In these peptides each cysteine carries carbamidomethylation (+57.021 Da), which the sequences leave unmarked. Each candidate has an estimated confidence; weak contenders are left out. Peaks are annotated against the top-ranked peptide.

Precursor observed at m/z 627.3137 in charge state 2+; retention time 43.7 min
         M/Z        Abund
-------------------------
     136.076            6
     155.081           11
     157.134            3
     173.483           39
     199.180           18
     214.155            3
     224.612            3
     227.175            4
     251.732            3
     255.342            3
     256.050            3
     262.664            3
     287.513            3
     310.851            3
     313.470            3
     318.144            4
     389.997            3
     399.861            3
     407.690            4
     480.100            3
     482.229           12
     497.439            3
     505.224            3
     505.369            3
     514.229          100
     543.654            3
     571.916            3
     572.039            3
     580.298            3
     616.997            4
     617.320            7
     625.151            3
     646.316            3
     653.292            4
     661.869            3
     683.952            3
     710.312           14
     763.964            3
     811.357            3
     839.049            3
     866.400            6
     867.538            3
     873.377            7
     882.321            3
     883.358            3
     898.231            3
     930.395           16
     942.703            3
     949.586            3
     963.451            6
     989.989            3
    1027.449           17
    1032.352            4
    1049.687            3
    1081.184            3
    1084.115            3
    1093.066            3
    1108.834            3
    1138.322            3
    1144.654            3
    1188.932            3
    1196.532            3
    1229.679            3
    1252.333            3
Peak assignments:
imm(Y) 136.076
int(PG) 155.081
a2 199.180
b2 227.175
y7-H2O 2+ 318.144
y11-CH4SO 2+ 482.229
y11-H2O 2+ 505.224
y11 2+ 514.229
y8-CH4SO 646.316
y7 653.292
y8 710.312
y10-CH4SO 866.400
y9 873.377
y10 930.395
y11-CH4SO 963.451
y11 1027.449
Putative peptide: IIPGYGGGM[Oxidation]SSAK
Confidence in the match: probable
PTMs: oxidation on M9; Molecular formula: C54H88N14O18S; Matched intensity: 56%; Bonds covered: 5 of 12; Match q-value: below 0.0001; Protein match: Uncharacterized protein (CHLRE_06g294950v5, A0A2K3DQI2); Protein positions: 258-270; Organism: Chlamydomonas reinhardtii; Precursor neutral mass: 1252.613 Da

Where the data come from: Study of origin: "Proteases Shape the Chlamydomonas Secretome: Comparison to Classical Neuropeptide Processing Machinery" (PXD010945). In terms of species, the sample is from Chlamydomonas reinhardtii. Conditions of this sample: material: soluble secretome of mating gametes; extract: SDS-PAGE gel slice, tryptic digest. Cleaved with trypsin. Spectra were recorded on Orbitrap Fusion using HCD fragmentation.